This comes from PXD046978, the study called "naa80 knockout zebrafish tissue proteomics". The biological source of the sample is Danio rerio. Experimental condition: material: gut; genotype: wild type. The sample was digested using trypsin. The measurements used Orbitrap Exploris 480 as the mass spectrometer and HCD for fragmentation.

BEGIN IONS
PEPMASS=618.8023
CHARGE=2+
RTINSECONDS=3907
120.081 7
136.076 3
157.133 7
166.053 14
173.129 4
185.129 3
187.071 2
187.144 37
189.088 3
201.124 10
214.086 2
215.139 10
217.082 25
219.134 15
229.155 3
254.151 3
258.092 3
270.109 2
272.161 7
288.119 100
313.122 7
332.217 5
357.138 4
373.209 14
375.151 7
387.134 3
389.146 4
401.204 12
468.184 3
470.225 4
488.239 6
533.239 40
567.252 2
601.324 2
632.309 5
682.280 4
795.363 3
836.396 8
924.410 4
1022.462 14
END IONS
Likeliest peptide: TLGEGFVPC[+57.0215]EK
Reliability: almost certain, 98%
Modified residues: carbamidomethylation on C9
Molecular formula: C54H85N13O18S
Calculated monoisotopic mass: 1235.5856 Da
Explained intensity: 39%
Organism: Danio rerio
Neutral mass: 1235.590 Da
Residues the ladder does not order: T1-L2, G5-F6, P8-K11
Peak labels: 120.08 is imm F, 187.14 is a2, 215.14 is b2, 254.15 is b3-H2O, 272.16 is b3, 373.21 is a4, 387.13 is int. PC[+57.0215]E, 401.20 is b4, 533.24 is y4, 632.31 is y5, 836.40 is y7, 1022.46 is y9